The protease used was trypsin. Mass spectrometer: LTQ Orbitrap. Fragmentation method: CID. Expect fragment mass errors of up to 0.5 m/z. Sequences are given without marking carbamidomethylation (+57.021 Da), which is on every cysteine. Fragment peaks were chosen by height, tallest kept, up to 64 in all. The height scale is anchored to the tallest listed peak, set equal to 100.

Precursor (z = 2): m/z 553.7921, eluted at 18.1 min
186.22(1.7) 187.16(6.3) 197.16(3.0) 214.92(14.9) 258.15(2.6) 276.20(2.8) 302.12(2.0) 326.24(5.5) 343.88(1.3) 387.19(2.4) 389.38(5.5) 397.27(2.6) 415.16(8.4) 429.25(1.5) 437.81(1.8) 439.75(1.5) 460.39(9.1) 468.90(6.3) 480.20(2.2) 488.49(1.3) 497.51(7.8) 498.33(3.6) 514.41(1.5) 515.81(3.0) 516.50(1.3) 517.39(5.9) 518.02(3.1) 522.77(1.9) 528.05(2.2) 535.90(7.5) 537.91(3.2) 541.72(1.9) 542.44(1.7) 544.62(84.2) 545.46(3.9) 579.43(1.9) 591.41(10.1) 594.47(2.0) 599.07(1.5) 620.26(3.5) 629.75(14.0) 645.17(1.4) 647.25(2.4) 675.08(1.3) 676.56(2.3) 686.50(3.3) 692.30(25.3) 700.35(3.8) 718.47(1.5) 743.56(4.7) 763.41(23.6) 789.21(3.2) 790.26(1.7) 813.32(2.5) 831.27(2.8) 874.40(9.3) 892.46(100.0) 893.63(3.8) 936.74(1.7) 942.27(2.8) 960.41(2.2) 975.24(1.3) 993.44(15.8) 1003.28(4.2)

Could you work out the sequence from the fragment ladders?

Neutral precursor mass: 1105.570 Da, from m/z 553.7921 at charge 2+.

Start at 19.018 (water plus a proton) and follow the y series from the C-terminus:
y2 276.20: +257.18 = a gap (could be A + W, or C(+57.02) + P, or E + K/Q, or R + T, in either order)
y3 389.38: +113.18 = L/I
y4 460.39: +71.01 = A
y5 591.41: +131.02 = M
y6 692.30: +100.89 = T
y7 763.41: +71.11 = A
y8 892.46: +129.05 = E
y9 993.44: +100.98 = T
What is left from the last y ion to MH+: 113.14 = L/I

b ladder (N-terminus first), start = proton (1.007):
b2 214.92: +213.91 = a gap (could be D + V, or L/I + T, in either order)
b4 415.16: +200.24 = a gap (could be A + E, or L/I + S, or T + V, in either order)
b6 647.25: +232.09 = a gap (could be M + T, in either order)
b8 831.27: +184.02 = a gap (could be A + L/I, or P + S, in either order)
b9 960.41: +129.14 = E
MH+ less water exceeds the last b ion by 128.16, corresponding to K/Q

The peptide ITEATMAIEK is the match, with a theoretical mass of 1105.569 Da. These steps cannot tell L from I or K from Q.

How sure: almost certain, 99%
Fragment annotation: 892.46: y8; 544.62: prec-H2O 2+; 692.30: y6; 763.41: y7; 993.44: y9; 214.92: b2; 591.41: y5; 874.40: y8-H2O; 460.39: y4; 415.16: b4; 187.16: a2; 326.24: b3-H2O; 389.38: y3; 893.63: y8 13C; 700.35: b7-H2O; 197.16: b2-H2O; 276.20: y2; 831.27: b8; 397.27: b4-H2O; 258.15: y2-H2O; 813.32: b8-H2O; 647.25: b6; 387.19: a4; 960.41: b9